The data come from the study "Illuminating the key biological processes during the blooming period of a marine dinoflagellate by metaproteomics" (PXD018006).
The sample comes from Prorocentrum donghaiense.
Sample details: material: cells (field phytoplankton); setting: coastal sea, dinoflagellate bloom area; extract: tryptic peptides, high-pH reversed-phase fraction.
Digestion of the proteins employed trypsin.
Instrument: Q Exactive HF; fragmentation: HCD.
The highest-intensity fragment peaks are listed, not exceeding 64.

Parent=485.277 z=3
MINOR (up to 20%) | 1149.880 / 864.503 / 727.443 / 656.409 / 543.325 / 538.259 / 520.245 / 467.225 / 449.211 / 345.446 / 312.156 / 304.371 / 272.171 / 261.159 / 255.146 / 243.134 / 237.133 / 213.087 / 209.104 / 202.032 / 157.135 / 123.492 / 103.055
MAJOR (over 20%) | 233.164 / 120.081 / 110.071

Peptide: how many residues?
13 residues in total.

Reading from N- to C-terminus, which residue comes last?
Arginine [R].

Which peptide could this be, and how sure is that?
FLETVHAIGTLPR
Probability correct: 0.99

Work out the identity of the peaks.
mz,ion
272.171,y2
543.325,y5
656.409,y6
727.443,y7
864.503,y8
261.159,b2
255.146,y2-NH3
233.164,a2
209.104,internal HA
237.133,internal VH
243.134,internal LE
467.225,internal ETVH
110.071,imm H
120.081,imm F